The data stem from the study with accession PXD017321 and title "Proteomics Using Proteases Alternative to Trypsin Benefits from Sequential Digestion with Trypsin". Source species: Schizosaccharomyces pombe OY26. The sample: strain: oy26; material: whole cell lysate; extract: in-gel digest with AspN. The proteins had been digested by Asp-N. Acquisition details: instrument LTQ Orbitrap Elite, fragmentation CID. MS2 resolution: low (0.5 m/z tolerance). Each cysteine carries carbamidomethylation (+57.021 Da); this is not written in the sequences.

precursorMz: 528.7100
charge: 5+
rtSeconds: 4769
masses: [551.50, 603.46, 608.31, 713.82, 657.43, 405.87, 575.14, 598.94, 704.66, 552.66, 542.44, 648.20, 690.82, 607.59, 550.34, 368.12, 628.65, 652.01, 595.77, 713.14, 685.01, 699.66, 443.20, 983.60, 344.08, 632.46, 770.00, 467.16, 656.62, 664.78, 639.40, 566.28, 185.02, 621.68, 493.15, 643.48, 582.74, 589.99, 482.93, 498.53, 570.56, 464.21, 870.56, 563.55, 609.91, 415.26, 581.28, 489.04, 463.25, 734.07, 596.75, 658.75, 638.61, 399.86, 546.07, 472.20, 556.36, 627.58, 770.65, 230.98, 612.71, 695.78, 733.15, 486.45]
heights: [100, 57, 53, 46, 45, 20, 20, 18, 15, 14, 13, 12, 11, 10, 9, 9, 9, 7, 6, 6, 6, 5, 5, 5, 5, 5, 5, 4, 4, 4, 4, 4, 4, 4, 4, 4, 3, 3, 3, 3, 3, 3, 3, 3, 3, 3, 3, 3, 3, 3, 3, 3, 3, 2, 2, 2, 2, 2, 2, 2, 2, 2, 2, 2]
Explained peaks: 643.48 is y6+, 551.50 is y10++, 628.65 is y18+++, 230.98 is b2+ +DD, 344.08 is b3+ +L, 443.20 is b4+ +V, 542.44 is b10++, 713.82 is b14++, 704.66 is b14-H2O++, 690.82 is y20+++ or y13-H2O++
Potential peptides:
- DDLVKVSVARASAILSSQRPKKTVA (99%)
Theoretical neutral mass: 2638.5130 Da
Share of listed intensity explained: 34%
Backbone bonds with an ion: 8 of 24
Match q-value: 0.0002
Protein match: Large ribosomal subunit protein eL28 (rpl44, O14069)
Position in protein: 110-134
Observed mass: 2638.514 Da
Residues whose order the peaks leave open: K5-S7, V8-R10, A11-I14, S16-R19, P20-A25